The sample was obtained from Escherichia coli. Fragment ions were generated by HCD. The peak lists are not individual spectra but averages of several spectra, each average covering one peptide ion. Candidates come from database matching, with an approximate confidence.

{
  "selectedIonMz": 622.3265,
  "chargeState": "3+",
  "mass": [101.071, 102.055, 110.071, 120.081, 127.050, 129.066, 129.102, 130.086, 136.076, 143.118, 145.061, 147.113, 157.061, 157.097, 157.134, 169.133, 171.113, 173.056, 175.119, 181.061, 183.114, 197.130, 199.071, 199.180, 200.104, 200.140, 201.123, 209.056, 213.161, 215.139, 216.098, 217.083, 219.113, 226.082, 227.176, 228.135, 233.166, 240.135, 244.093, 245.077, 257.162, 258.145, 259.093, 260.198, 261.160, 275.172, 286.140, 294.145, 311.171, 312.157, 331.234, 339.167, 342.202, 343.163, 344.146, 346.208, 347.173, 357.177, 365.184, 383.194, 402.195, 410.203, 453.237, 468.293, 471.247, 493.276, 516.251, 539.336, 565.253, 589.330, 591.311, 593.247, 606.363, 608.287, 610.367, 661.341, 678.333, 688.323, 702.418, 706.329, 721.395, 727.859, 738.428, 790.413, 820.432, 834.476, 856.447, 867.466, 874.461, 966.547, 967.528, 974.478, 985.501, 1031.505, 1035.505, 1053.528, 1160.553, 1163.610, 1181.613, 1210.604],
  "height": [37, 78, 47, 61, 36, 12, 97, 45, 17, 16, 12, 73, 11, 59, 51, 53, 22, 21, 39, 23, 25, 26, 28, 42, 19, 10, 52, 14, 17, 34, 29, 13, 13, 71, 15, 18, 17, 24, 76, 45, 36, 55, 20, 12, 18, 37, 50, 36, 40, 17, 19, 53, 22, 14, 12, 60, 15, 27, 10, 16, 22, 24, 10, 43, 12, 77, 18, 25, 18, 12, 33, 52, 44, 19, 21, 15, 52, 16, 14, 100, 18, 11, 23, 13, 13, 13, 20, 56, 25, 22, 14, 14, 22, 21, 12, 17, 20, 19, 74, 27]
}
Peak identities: 147.11 y1 +K, 260.20 y2 +L, 331.23 y3 +A, 468.29 y4 +H, 539.34 y5 +A, 610.37 y6 +A, 738.43 y7 +Q, 867.47 y8 +E, 966.55 y9 +V, 1210.60 y11 +DE, 245.08 b2 +EN[Deamidated], 129.10 y1-H2O, 130.09 y1-NH3, 721.40 y7-NH3, 102.06 a1, 217.08 a2, 101.07 Imm-Q, 110.07 Imm-H
Best hit: EN[Deamidated]LALLDEVEQAAHALK
Confidence: very likely
PTMs: deamidation on N2
Elemental formula: C81H133N21O29
Theoretical neutral mass: 1863.9578 Da
Share of listed intensity explained: 23%
Protein's organism: Escherichia coli